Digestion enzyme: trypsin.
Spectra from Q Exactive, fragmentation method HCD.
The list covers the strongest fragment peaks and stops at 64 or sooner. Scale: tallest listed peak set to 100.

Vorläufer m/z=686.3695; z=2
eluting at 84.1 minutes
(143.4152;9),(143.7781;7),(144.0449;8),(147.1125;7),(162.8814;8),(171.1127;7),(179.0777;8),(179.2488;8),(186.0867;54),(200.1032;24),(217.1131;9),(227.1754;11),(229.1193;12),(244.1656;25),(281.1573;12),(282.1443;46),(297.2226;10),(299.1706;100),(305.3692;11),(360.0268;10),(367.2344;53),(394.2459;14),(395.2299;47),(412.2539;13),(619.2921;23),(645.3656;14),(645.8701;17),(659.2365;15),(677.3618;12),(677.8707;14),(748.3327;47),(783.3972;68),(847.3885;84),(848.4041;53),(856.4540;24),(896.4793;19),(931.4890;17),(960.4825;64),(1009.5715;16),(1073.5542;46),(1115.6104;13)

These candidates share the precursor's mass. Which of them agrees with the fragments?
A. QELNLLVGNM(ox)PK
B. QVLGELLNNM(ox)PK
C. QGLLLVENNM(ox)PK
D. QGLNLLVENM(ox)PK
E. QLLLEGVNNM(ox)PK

Select C (QGLLLVENNM(ox)PK). Matched b and y fragment ions: 2 for A, 3 for B, 10 for C, 5 for D and 3 for E.

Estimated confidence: very high
Matched peaks: 299.1706 [b3], 847.3885 [y7], 783.3972 [y7-CH4SO], 960.4825 [y8], 186.0867 [b2], 395.2299 [b4-NH3], 748.3327 [y6], 282.1443 [b3-NH3], 1073.5542 [y9], 244.1656 [y2], 619.2921 [y5], 896.4793 [y8-CH4SO], 1009.5715 [y9-CH4SO], 394.2459 [b4-H2O], 412.2539 [b4], 229.1193 [internal-VE], 677.3618 [precursor-H2O++], 281.1573 [b3-H2O], 227.1754 [internal-LL], 147.1125 [y1], 171.1127 [internal-GL]